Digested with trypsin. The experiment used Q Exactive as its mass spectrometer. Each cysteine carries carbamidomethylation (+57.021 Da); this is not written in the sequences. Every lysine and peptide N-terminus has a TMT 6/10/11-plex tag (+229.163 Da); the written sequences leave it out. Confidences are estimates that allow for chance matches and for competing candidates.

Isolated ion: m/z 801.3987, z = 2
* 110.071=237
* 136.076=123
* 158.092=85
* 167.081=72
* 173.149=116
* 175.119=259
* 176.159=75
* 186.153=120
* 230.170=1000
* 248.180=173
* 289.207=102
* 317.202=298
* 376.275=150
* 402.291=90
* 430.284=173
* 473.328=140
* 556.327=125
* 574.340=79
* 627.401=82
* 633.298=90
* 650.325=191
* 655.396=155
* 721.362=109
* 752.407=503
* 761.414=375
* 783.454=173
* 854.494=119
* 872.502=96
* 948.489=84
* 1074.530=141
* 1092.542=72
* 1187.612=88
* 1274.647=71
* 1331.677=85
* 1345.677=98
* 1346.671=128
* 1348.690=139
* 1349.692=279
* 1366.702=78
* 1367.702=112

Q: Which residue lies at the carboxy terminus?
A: Arginine (R).

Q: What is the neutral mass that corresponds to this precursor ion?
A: Subtract 1.00728 from the m/z and multiply the result by 2: 1600.783 Da.

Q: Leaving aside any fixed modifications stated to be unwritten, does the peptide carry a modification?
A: Yep: phosphorylation on S4.

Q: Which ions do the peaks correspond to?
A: 175.12 is y1+; 650.33 is y6+; 721.36 is y7+; 948.49 is y9+; 317.20 is b1+; 430.28 is b2+; 158.09 is y1-NH3+; 633.30 is y6-NH3+; 1074.53 is y11-H3PO4+; 1187.61 is y12-H3PO4+; 556.33 is b4-H3PO4+; 655.40 is b5-H3PO4+; 783.45 is b6-H3PO4+; 854.49 is b7-H3PO4+; 289.21 is a1+; 402.29 is a2+; 752.41 is parent-H3PO4++; 136.08 is Imm-Y; 230.17 is intact tag

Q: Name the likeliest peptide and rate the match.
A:
1) SLGS(+79.97)VQAPSYGAR (prob. 99%)

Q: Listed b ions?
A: b1 and b2.

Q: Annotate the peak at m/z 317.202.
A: m/z 317.202 corresponds to b1+, i.e. the first residue (S), charge 1+.

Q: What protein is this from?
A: Keratin, type I cytoskeletal 18 (KRT18, P05783), residues 15 to 27.

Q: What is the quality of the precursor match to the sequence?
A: By calculation the m/z is 801.3979, which means an error of +0.9 ppm.